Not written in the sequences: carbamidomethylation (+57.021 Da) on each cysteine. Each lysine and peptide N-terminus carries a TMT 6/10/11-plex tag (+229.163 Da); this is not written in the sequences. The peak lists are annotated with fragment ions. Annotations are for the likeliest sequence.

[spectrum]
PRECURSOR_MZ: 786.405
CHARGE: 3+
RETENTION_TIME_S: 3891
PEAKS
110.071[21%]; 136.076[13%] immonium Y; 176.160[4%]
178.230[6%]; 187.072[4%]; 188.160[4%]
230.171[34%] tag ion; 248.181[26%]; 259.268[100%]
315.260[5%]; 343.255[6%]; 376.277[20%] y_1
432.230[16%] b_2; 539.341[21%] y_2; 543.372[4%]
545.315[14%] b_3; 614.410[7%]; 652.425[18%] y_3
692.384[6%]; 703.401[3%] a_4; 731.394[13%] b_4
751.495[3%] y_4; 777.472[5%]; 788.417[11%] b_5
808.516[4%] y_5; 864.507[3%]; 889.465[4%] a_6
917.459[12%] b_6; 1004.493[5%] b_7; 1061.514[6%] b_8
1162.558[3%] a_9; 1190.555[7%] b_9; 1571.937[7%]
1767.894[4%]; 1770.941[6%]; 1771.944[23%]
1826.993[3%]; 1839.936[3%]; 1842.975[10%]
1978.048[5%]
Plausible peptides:
  SDIWGESGEAGSGSGVIYK	near certain, 99%
PTMs: only the fixed ones
Monoisotopic mass: 2356.1953 Da
Bonds covered: 13 of 18
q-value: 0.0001
Protein's organism: Bacillus subtilis
Observed mass: 2356.193 Da

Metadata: Sample: Bacillus subtilis PY79. The sample: strain: PY79; material: mature spores; extract: high pH reversed-phase peptide fraction; fraction: 4. For digestion, trypsin was used. The data come from Orbitrap Fusion.